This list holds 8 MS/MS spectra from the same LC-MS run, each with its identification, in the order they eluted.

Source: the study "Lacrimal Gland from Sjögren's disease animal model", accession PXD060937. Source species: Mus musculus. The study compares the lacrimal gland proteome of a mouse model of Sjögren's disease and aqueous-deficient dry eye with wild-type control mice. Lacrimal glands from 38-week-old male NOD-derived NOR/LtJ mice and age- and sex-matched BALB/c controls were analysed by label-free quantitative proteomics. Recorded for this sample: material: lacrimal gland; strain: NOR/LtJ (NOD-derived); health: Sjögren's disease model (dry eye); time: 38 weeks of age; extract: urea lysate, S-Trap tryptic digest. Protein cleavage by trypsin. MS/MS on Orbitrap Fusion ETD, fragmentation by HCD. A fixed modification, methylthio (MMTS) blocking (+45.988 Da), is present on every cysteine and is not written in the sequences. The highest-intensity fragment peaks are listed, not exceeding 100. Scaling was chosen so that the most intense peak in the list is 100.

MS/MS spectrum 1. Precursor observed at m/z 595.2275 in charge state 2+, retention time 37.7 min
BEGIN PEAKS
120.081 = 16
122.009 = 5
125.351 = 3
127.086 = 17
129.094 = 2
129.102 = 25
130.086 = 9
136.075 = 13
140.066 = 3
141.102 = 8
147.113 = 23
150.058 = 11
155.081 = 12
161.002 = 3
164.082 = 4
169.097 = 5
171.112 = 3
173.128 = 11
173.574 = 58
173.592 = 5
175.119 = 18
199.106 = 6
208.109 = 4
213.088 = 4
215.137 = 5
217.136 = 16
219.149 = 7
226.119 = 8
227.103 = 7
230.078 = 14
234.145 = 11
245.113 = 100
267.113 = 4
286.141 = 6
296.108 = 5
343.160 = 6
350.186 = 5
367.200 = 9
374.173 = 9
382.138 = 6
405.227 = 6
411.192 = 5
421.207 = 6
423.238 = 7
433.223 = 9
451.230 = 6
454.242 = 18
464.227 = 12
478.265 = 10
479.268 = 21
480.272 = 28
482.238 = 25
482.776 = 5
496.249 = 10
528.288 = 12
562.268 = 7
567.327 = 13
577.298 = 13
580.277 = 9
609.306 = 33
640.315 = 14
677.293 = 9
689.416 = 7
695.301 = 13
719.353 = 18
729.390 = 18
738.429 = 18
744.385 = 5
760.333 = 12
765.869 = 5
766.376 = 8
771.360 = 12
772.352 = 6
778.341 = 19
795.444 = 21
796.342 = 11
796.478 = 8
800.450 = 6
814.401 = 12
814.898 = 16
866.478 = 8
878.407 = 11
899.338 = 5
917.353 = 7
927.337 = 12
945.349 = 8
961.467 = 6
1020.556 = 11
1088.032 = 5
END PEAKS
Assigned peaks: 245.11 -> y(2) +PE; 451.23 -> b(4); 580.28 -> b(5) +E; 695.30 -> b(6) +D; 796.34 -> b(7) +T; 945.35 -> b(8) +C; 227.10 -> y(2)-18; 433.22 -> b(4)-18; 562.27 -> b(5)-18; 677.29 -> b(6)-18; 778.34 -> b(7)-18; 927.34 -> b(8)-18; 215.14 -> a(2); 423.24 -> a(4); 917.35 -> a(8); 382.14 -> int HED
Candidate sequences: {"ELAHEDTCPE": 0.99}
Modified residues: only the fixed ones; Calculated mass: 1188.4427 Da; Precursor error: -1.9 ppm

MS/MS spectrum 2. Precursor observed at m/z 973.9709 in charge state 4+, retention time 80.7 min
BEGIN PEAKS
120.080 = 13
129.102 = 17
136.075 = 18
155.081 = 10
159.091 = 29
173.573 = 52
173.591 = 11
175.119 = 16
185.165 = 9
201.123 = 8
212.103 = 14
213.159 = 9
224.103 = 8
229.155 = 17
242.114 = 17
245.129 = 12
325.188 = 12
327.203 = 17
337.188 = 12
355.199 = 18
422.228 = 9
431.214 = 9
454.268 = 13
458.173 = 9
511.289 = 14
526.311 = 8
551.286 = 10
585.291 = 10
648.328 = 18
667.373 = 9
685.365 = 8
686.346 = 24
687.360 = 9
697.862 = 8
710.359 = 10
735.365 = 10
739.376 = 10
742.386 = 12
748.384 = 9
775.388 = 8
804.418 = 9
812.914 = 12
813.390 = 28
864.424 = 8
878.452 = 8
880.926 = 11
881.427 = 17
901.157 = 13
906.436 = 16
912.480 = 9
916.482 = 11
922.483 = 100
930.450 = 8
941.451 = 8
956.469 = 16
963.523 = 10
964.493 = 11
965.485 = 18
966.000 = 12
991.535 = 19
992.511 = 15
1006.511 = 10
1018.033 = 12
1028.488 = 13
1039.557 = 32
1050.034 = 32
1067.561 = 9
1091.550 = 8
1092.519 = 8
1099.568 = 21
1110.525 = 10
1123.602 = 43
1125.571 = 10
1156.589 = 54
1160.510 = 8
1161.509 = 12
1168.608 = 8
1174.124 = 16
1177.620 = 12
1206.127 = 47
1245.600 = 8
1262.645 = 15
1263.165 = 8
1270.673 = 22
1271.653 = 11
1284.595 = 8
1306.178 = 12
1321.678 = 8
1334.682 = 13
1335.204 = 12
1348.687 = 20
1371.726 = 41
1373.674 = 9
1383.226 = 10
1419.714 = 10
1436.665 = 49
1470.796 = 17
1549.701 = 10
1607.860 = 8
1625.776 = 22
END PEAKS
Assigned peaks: 175.12 -> y(1) +R; 526.31 -> y(4) +LHT; 742.39 -> y(6) +TD; 1039.56 -> y(9) +PSI; 1168.61 -> y(10) +E; 1625.78 -> y(15); 813.39 -> y(15)^2+; 906.44 -> y(16)^2+ +W; 1028.49 -> y(18)^2+ +PF; 878.45 -> b(9); 991.54 -> b(10) +L; 1177.62 -> b(11) +W; 1348.69 -> b(13) +GN; 431.21 -> b(9)-17^2+; 120.08 -> F immonium; 136.08 -> Y immonium; 159.09 -> W immonium
Candidate sequences: {"RPPGPASQSLWGNPTQYPFWPGGMDEPSITDLHTR": 0.90}
Modified residues: none; Calculated mass: 3891.8427 Da; Precursor error: +3.0 ppm
Probably co-isolated: GVPGSIVNVSSM(ox)VAHVTFPNLITYSSTK/3 at m/z 974.51, with 422.23 -> y(4); 511.29 -> b(6); 585.29 -> y(5); 1123.60 -> y(10); 1270.67 -> y(11); 1371.73 -> y(12); 1470.80 -> y(13); 1607.86 -> y(14)

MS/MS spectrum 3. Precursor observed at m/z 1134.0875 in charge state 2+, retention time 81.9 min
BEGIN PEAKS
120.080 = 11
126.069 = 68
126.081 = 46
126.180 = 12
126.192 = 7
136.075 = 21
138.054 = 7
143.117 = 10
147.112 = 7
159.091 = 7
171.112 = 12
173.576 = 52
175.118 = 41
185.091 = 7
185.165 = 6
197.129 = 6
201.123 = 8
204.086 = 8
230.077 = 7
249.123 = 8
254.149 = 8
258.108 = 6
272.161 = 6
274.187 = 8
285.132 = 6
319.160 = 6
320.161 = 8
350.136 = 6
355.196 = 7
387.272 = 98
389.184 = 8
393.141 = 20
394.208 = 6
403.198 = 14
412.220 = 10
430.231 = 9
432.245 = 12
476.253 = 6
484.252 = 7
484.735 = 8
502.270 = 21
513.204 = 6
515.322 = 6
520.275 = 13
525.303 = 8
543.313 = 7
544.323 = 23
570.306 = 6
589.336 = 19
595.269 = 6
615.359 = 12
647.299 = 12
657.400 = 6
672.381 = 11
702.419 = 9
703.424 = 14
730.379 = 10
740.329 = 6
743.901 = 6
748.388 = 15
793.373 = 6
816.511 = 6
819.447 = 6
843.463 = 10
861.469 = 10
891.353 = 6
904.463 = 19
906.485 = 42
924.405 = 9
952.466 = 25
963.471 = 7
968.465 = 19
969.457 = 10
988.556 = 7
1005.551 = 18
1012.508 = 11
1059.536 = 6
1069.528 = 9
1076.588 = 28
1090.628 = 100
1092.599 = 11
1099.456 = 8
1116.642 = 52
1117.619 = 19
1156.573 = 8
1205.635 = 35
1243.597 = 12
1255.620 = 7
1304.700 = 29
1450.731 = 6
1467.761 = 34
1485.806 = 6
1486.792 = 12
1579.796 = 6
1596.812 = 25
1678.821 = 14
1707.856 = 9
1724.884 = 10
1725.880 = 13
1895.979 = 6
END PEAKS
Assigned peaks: 147.11 -> y(1) +K; 544.32 -> y(4) +HFI; 672.38 -> y(5) +Q; 819.45 -> y(6) +F; 906.49 -> y(7) +S; 1005.55 -> y(8) +V; 1076.59 -> y(9) +A; 1205.64 -> y(10) +E; 1304.70 -> y(11) +V; 1467.76 -> y(12) +Y; 1596.81 -> y(13) +E; 171.11 -> b(2) +AV; 272.16 -> b(3) +T; 430.23 -> b(5) +TG; 543.31 -> b(6) +L; 963.47 -> b(9) +QEY; 1450.73 -> y(12)-17; 1579.80 -> y(13)-17; 1707.86 -> y(14)-17; 254.15 -> b(3)-18; 355.20 -> b(4)-18; 412.22 -> b(5)-18; 525.30 -> b(6)-18; 143.12 -> a(2); 515.32 -> a(6); 120.08 -> F immonium; 136.08 -> Y immonium
Candidate sequences: {"AVTTGLQEYVEAVSFQHFIK": 0.99}
Modified residues: none; Calculated mass: 2266.1634 Da; Precursor error: -1.3 ppm

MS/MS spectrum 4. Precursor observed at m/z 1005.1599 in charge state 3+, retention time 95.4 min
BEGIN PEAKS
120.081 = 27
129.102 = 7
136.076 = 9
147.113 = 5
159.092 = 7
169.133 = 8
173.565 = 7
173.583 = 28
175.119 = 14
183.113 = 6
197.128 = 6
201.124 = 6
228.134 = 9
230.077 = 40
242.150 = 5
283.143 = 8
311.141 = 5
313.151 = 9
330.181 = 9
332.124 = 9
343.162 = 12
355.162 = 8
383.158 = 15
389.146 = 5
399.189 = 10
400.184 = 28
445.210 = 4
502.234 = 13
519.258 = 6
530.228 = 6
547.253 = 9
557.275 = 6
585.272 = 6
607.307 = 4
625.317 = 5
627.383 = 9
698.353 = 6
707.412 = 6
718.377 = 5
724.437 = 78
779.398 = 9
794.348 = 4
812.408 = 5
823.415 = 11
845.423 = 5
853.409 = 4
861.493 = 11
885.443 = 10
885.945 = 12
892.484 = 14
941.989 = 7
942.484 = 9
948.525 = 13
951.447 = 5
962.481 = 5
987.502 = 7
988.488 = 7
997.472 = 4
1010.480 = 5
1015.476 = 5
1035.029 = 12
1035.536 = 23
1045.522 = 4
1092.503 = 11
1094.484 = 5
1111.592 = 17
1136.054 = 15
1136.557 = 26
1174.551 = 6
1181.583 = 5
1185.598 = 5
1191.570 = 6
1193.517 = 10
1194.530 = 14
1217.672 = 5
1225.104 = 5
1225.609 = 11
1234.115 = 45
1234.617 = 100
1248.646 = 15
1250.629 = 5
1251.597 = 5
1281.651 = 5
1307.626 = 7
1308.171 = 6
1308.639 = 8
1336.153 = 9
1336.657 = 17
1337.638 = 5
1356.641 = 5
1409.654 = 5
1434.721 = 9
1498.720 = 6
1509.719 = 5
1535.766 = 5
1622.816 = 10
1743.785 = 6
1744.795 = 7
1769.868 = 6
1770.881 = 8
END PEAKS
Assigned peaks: 175.12 -> y(1) +R; 627.38 -> y(5); 724.44 -> y(6) +P; 861.49 -> y(7) +H; 948.53 -> y(8) +S; 1111.59 -> y(9) +Y; 1248.65 -> y(10) +H; 1434.72 -> y(11) +W; 1535.77 -> y(12) +T; 1622.82 -> y(13) +S; 1769.87 -> y(14) +F; 885.44 -> y(14)^2+; 941.99 -> y(15)^2+ +L; 1035.03 -> y(16)^2+ +W; 1136.05 -> y(18)^2+ +SD; 1185.60 -> y(19)^2+ +V; 1234.12 -> y(20)^2+ +P; 1307.63 -> y(21)^2+ +F; 1336.15 -> y(22)^2+ +G; 230.08 -> b(2) +DN; 343.16 -> b(3) +L; 400.18 -> b(4) +G; 547.25 -> b(5) +F; 707.41 -> y(6)-17; 1225.10 -> y(20)-18^2+; 1225.61 -> y(20)-17^2+; 383.16 -> b(4)-17; 530.23 -> b(5)-17; 812.41 -> b(8)-18; 519.26 -> a(5); 169.13 -> int PV-28; 197.13 -> int PV; 228.13 -> int NL; 389.15 -> int SDW; 399.19 -> int PVSD; 502.23 -> int SDWL; 698.35 -> int PVSDWL; 120.08 -> F immonium; 136.08 -> Y immonium; 159.09 -> W immonium; 885.95 -> y(14)^2+ isotope; 942.48 -> y(15)^2+ isotope; 1035.54 -> y(16)^2+ isotope; 1136.56 -> y(18)^2+ isotope; 1234.62 -> y(20)^2+ isotope; 1336.66 -> y(22)^2+ isotope; 1770.88 -> y(14) isotope
Candidate sequences: {"DNLGFPVSDWLFSTWHYSHPPLLER": 0.99}
Modified residues: none; Calculated mass: 3012.4559 Da; Precursor error: +0.7 ppm

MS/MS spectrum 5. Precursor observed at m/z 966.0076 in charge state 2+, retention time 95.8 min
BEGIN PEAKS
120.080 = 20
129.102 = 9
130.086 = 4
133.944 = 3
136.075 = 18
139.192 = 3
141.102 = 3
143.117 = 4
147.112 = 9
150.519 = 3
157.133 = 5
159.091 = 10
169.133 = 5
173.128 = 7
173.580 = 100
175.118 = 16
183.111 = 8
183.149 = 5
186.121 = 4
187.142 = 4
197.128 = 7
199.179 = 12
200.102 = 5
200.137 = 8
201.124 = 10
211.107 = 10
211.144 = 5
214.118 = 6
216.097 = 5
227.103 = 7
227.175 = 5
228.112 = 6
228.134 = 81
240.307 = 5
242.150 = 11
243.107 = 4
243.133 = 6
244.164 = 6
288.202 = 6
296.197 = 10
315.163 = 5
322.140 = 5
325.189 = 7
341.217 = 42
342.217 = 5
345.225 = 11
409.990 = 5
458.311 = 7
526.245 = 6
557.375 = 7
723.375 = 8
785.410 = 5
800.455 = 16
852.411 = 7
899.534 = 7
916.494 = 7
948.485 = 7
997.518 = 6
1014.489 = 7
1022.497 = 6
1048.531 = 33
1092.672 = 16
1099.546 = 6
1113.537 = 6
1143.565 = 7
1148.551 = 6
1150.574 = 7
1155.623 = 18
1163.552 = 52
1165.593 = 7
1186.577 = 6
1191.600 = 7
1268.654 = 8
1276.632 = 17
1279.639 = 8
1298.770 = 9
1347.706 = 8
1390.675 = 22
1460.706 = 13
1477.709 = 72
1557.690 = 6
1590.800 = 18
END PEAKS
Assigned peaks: 175.12 -> y(1) +R; 288.20 -> y(2) +I; 345.23 -> y(3) +G; 458.31 -> y(4) +I; 557.38 -> y(5) +V; 800.46 -> y(7) +NE; 899.53 -> y(8) +V; 1048.53 -> y(9) +C; 1163.55 -> y(10) +D; 1276.63 -> y(11) +L; 1390.68 -> y(12) +N; 1477.71 -> y(13) +S; 1590.80 -> y(14) +I; 228.13 -> b(2) +LN; 341.22 -> b(3) +I; 211.11 -> b(2)-17; 1113.54 -> b(10)-18; 200.14 -> a(2); 173.13 -> int IS-28; 183.11 -> int IS-18; 199.18 -> int II-28; 201.12 -> int IS; 214.12 -> int VN; 227.18 -> int II; 315.16 -> int ISN
Candidate sequences: {"LNIISNLDCVNEVIGIR": 0.99}
Modified residues: only the fixed ones; Calculated mass: 1930.0016 Da; Precursor error: -0.5 ppm

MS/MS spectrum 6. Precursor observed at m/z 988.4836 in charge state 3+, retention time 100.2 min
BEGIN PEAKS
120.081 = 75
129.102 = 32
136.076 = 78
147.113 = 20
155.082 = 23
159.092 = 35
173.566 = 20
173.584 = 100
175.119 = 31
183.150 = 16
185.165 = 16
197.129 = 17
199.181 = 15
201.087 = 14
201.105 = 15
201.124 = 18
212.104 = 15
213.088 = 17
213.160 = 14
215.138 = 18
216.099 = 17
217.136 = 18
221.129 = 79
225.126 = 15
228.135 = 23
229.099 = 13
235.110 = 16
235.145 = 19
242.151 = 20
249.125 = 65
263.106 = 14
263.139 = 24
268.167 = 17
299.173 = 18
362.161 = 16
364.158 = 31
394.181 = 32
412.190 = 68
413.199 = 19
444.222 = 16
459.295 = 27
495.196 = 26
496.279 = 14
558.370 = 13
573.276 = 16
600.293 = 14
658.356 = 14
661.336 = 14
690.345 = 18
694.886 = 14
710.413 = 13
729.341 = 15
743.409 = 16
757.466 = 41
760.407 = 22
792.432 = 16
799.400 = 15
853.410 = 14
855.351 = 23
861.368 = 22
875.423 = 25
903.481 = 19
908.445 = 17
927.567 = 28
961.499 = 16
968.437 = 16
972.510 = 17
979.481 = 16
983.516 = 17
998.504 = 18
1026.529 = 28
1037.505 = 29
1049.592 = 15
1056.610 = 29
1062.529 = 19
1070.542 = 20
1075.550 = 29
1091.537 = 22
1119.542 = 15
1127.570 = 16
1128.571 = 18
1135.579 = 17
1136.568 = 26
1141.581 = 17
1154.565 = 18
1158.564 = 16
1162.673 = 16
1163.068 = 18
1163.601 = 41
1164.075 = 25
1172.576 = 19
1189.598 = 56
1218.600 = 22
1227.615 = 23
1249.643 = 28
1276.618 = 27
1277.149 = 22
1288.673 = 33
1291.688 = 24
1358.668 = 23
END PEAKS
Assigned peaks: 147.11 -> y(1) +K; 459.30 -> y(4) +QAL; 558.37 -> y(5) +V; 757.47 -> y(8) +GAA; 927.57 -> y(10) +GI; 1056.61 -> y(11) +E; 1026.53 -> y(19)^2+; 1127.57 -> y(21)^2+ +DS; 1163.07 -> y(22)^2+ +A; 1276.62 -> y(24)^2+ +VQ; 249.13 -> b(2) +TF; 412.19 -> b(3) +Y; 129.10 -> y(1)-18; 1154.57 -> y(22)-17^2+; 1218.60 -> y(23)-17^2+; 394.18 -> b(3)-18; 221.13 -> a(2); 228.14 -> int GIG; 242.15 -> int IGA; 299.17 -> int VQA; 120.08 -> F immonium; 136.08 -> Y immonium; 159.09 -> W immonium
Candidate sequences: {"TFYVQADSPEDMHSWIEGIGAAVQALK": 0.90}
Modified residues: none; Calculated mass: 2962.4171 Da; Precursor error: +4.0 ppm

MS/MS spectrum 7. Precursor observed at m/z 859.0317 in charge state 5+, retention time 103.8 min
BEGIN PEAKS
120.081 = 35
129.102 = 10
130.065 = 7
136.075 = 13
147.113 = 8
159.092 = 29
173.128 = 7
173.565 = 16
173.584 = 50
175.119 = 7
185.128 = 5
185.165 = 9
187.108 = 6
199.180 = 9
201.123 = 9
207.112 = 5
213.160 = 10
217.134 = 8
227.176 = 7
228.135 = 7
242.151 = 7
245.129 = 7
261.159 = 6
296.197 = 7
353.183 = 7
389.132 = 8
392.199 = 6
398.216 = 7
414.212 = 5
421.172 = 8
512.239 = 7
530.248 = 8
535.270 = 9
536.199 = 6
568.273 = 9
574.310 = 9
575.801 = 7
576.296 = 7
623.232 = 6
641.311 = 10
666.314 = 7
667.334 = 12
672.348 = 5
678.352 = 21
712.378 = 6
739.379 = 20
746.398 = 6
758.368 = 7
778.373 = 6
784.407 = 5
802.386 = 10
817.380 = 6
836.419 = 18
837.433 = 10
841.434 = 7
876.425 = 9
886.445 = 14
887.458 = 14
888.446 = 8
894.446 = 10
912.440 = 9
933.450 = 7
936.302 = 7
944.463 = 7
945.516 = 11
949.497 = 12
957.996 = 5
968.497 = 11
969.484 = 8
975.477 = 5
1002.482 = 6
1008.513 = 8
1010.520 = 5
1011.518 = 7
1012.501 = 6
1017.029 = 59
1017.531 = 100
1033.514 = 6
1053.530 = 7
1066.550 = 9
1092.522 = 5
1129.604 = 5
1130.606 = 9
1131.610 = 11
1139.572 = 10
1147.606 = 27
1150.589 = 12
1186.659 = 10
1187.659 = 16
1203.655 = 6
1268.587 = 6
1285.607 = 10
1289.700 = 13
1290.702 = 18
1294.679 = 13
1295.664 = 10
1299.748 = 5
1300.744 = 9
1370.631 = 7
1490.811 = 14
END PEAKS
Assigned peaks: 147.11 -> y(1) +K; 261.16 -> y(2) +N; 398.22 -> y(3) +H; 535.27 -> y(4) +H; 666.31 -> y(5) +M; 836.42 -> y(7) +GI; 949.50 -> y(8) +L; 1147.61 -> y(10) +PT; 574.31 -> y(10)^2+; 1294.68 -> y(11) +F; 968.50 -> y(17)^2+; 1017.03 -> y(18)^2+ +P; 678.35 -> y(18)^3+; 1066.55 -> y(19)^2+ +V; 912.44 -> b(10); 1011.52 -> b(11) +V; 1139.57 -> b(12) +Q; 129.10 -> y(1)-18; 1033.51 -> y(9)-17; 1129.60 -> y(10)-18; 1008.51 -> y(18)-17^2+; 894.45 -> b(10)-18; 353.18 -> int PPAS; 389.13 -> int ADSD; 414.21 -> int VQW; 421.17 -> int SFAD; 568.27 -> int PEAAAQ; 120.08 -> F immonium; 159.09 -> W immonium; 1017.53 -> y(18)^2+ isotope
Candidate sequences: {"GSTPEAAAQVVQWVSFADSDIVPPASTWVFPTLGIMHHNK": 0.90}
Modified residues: none; Calculated mass: 4290.1208 Da; Precursor error: +0.3 ppm

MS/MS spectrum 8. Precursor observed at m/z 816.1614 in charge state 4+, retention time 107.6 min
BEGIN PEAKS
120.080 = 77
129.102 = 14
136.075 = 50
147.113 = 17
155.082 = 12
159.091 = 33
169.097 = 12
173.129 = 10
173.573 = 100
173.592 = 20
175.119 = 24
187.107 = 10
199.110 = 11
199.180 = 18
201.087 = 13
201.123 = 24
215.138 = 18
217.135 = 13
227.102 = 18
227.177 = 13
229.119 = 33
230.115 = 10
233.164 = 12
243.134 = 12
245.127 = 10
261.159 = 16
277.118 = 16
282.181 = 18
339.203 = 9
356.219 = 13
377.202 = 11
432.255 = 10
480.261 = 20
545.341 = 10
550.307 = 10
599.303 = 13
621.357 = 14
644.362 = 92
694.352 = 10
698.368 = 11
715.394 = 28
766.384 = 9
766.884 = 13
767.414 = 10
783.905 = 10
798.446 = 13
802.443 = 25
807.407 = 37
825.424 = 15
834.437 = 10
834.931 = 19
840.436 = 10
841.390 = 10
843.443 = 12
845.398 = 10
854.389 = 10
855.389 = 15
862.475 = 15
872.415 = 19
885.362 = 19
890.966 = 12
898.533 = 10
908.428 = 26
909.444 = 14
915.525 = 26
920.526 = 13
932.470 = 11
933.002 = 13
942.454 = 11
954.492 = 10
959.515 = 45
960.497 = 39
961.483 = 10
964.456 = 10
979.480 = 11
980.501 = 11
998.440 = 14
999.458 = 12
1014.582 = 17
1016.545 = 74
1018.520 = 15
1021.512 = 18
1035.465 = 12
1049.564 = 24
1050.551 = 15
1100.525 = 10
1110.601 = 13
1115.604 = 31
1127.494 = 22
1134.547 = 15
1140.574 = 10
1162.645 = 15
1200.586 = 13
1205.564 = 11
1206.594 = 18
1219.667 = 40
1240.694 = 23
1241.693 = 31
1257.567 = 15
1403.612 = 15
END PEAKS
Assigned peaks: 147.11 -> y(1) +K; 377.20 -> y(3) +TE; 644.36 -> y(6) +PGI; 715.39 -> y(7) +A; 862.48 -> y(8) +F; 959.52 -> y(9) +P; 480.26 -> y(9)^2+; 1016.55 -> y(10) +G; 1115.60 -> y(11) +V; 201.09 -> b(2) +EA; 872.42 -> b(8); 1035.47 -> b(9) +Y; 1134.55 -> b(10) +V; 1205.56 -> b(11) +A; 129.10 -> y(1)-18; 698.37 -> y(7)-17; 854.39 -> b(8)-18; 855.39 -> b(8)-17; 339.20 -> int APGI; 599.30 -> int PAMWL; 120.08 -> F immonium; 136.08 -> Y immonium; 159.09 -> W immonium
Candidate sequences: {"EALDNTVEYVAQNTPAMWLVGPFAPGITEK": 0.90}
Modified residues: none; Calculated mass: 3260.6064 Da; Precursor error: +3.1 ppm